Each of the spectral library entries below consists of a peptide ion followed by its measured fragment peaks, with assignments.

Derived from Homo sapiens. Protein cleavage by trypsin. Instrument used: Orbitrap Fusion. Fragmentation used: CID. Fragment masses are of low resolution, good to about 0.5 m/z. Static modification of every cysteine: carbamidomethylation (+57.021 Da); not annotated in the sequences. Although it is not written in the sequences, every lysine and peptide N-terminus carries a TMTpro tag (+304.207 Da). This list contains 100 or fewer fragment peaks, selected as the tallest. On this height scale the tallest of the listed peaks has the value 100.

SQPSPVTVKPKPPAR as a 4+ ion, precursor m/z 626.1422
251.87;4
392.28;4 [b1+]
440.34;6 [y4+]
451.28;4
485.18;8
486.02;3
501.42;6
502.32;4
520.30;23 [b2+]
521.34;7 [b2+ iso1]
531.43;3
535.12;5
551.61;3
554.79;3
560.28;5
561.38;4
563.30;3
569.51;6
570.50;7
577.59;4
580.19;4
582.10;7
583.74;4
589.95;4
590.95;6
592.86;4
593.80;8
594.64;6
596.21;5
599.47;6
600.46;40 [y11+++]
601.83;3
602.49;5
603.50;16
605.14;14
605.98;5
606.96;5
608.34;16
609.30;5
610.61;16
611.39;9
612.40;5
613.95;8
614.84;14
615.81;4
617.25;45 [b3+]
618.10;12 [b3+ iso1]
619.16;6
620.32;13
621.16;4
661.70;10 [y13+++]
679.46;3
688.34;11 [b11+++]
698.28;5
702.03;8
704.45;11 [b4+]
705.47;4 [b4+ iso1]
706.17;4
717.14;6
720.03;4
721.02;5
726.19;5
727.66;4
743.66;6
744.42;4
746.61;4
751.47;3
758.43;4
767.38;7
769.65;3
776.14;11
777.10;15
778.07;4
778.81;3
781.83;61
782.88;100
783.73;50
792.74;6
801.67;7
802.58;6
829.90;5
851.48;3
852.28;8
854.04;3
860.39;7
861.60;9
899.84;49 [y11++]
900.70;19
943.67;4
969.69;5 [y6+]
970.71;5
992.01;7
992.72;6
1091.80;3
1092.79;3
1094.46;3
1095.18;3
1095.84;5
1096.86;4
1097.80;7
P(correct): 98%